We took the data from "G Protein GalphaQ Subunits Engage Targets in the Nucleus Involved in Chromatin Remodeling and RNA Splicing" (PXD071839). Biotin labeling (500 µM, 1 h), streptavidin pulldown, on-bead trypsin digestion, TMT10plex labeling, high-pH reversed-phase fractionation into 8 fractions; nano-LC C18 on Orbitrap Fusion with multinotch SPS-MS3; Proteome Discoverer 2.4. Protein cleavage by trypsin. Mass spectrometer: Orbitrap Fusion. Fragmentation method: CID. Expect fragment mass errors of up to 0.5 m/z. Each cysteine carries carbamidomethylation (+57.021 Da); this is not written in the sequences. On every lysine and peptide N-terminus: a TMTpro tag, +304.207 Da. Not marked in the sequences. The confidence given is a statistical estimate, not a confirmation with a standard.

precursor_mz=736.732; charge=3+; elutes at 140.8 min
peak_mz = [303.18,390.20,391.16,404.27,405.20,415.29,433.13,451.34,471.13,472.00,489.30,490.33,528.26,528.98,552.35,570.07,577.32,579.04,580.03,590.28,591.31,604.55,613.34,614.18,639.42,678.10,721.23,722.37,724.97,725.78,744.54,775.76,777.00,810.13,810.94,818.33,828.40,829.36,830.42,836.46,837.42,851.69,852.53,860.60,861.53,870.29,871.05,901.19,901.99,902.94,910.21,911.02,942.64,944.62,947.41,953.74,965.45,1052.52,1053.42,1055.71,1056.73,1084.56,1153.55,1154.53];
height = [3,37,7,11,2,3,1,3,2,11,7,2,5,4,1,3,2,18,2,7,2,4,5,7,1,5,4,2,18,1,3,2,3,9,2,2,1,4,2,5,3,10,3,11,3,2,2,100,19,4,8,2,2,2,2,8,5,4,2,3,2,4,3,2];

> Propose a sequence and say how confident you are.
VPLSQLLTSEDMTVSQR
Estimated confidence: 99%
Competing matches: none found

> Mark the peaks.
m/z 303.18: y2
m/z 390.20: y3
m/z 391.16: y3 13C
m/z 404.27: b1
m/z 405.20: b1 13C
m/z 472.00: b6++
m/z 489.30: y4
m/z 490.33: y4 13C
m/z 577.32: y10++
m/z 579.04: b8++
m/z 590.28: y5
m/z 591.31: y5 13C
m/z 613.34: b9-H2O++
m/z 744.54: b11++
m/z 810.13: b12++
m/z 829.36: b5
m/z 830.42: b5 13C
m/z 836.46: y7
m/z 837.42: y7 13C
m/z 851.69: b13-H2O++
m/z 860.60: b13++
m/z 901.19: b14-H2O++
m/z 910.21: b14++
m/z 944.62: b15-H2O++
m/z 953.74: b15++
m/z 965.45: y8
m/z 1052.52: y9
m/z 1053.42: y9 13C
m/z 1055.71: b7
m/z 1056.73: b7 13C
m/z 1153.55: y10
m/z 1154.53: y10 13C